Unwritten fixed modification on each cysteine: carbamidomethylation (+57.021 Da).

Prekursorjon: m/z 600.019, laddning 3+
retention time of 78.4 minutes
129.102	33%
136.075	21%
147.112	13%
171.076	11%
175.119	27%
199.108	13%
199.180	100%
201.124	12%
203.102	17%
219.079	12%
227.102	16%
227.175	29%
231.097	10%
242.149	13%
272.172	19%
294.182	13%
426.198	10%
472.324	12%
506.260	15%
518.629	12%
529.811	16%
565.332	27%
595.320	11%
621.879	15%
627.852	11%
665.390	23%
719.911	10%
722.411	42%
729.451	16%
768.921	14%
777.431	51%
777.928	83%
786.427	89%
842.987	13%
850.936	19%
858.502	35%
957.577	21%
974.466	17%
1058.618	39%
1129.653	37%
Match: LLQNSLATVEKELALR 99%
PTMs: none | Molecular formula: C79H140N22O25 | Theoretical neutral mass: 1797.0360 Da | Cleavages seen: 11 of 15 | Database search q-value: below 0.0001 | Stretches of unproven order: E10-E12, L13-L15
Fragment assignments:
175.119  y1
199.180  a2
201.124  internal-SL
227.175  b2
242.149  internal-LQ
472.324  y4
529.811  y9++
565.332  y10++
621.879  y11++
665.390  y12++
722.411  y13++
777.431  y14-H2O++
777.928  y14-NH3++
842.987  y15++
858.502  y7
957.577  y8
1058.618  y9
1129.653  y10

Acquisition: The analysed material came from Nasonia vitripennis. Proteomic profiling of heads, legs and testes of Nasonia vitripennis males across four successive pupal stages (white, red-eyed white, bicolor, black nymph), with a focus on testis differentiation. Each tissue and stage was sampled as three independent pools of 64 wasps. The proteins were cleaved with trypsin. Spectra were acquired on Q Exactive HF.